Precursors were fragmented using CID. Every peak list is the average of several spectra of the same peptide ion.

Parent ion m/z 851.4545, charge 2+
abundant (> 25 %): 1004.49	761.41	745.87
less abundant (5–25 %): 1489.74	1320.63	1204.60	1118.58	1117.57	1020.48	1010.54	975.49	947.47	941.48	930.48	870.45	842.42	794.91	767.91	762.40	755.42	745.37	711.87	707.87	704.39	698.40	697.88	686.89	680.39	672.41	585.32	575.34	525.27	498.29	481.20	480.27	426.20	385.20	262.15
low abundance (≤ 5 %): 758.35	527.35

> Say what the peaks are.
* 262.15 = y2
* 385.20 = internal VGLD
* 480.27 = b5-H2O
* 498.29 = b5
* 575.34 = y5
* 585.32 = b6
* 680.39 = b7-H2O
* 698.40 = b7
* 704.39 = y6
* 745.37 = y15 2+
* 745.87 = y15 2+ isotope
* 755.42 = b8
* 761.41 = y7
* 762.40 = y7 isotope
* 794.91 = y16 2+
* 870.45 = b9
* 941.48 = b10
* 947.47 = y9
* 1004.49 = y10
* 1117.57 = y11
* 1118.58 = y11 isotope
* 1204.60 = y12
* 1489.74 = y15

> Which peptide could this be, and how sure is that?
LVGLDSLGDAGESLISR
Confidence: high, 99%
Other contenders: nothing close

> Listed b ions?
b5, b6, b7, b8, b9 and b10.

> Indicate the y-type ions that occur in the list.
y2, y5, y6, y7, y9, y10, y11, y12, y15 and y16.

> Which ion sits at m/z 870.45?
You are looking at b9 at m/z 870.45, which corresponds to the first 9 residues (LVGLDSLGD), charge 1+.